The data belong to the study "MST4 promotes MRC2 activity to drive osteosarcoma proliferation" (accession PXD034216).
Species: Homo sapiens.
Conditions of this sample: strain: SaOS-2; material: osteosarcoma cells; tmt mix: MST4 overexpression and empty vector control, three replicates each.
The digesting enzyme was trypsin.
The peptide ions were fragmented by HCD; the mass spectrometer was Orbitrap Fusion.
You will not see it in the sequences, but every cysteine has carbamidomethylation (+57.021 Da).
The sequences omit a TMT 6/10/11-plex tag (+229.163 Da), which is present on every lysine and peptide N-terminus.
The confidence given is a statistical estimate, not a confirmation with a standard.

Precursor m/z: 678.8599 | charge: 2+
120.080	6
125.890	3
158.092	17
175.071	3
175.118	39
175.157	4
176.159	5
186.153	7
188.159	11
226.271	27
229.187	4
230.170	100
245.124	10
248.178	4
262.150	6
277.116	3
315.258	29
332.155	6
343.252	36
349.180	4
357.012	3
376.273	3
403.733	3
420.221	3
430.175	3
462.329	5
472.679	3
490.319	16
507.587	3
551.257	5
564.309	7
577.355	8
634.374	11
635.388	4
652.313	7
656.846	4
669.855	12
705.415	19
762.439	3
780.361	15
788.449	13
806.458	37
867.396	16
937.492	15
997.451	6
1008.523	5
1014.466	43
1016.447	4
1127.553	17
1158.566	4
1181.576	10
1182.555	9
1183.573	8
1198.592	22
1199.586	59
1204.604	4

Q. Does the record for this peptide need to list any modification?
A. No, there is none to report.

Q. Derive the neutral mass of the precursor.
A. 1355.705 Da = 2 × (m/z − 1.00728).

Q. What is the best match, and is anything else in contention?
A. LFSGATMASSR
Est. probability: 99%

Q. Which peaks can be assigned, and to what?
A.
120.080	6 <immonium F>
125.890	3 <?>
158.092	17 <y1-NH3>
175.071	3 <internal SS>
175.118	39 <y1>
175.157	4 <?>
176.159	5 <?>
186.153	7 <?>
188.159	11 <?>
226.271	27 <?>
229.187	4 <?>
230.170	100 <intact tag>
245.124	10 <y2-NH3>
248.178	4 <?>
262.150	6 <y2>
277.116	3 <?>
315.258	29 <a1>
332.155	6 <y3-NH3>
343.252	36 <b1>
349.180	4 <y3>
357.012	3 <?>
376.273	3 <?>
403.733	3 <?>
420.221	3 <y4>
430.175	3 <?>
462.329	5 <a2>
472.679	3 <?>
490.319	16 <b2>
507.587	3 <?>
551.257	5 <y5>
564.309	7 <?>
577.355	8 <b3>
634.374	11 <b4>
635.388	4 <?>
652.313	7 <y6>
656.846	4 <?>
669.855	12 <p-H2O++>
705.415	19 <b5>
762.439	3 <?>
780.361	15 <y8>
788.449	13 <b6-H2O>
806.458	37 <b6>
867.396	16 <y9>
937.492	15 <b7>
997.451	6 <y10-NH3>
1008.523	5 <b8>
1014.466	43 <y10>
1016.447	4 <?>
1127.553	17 <?>
1158.566	4 <?>
1181.576	10 <?>
1182.555	9 <?>
1183.573	8 <?>
1198.592	22 <?>
1199.586	59 <?>
1204.604	4 <?>

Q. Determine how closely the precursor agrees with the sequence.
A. Calculated m/z 678.8608 implies an error of -1.3 ppm.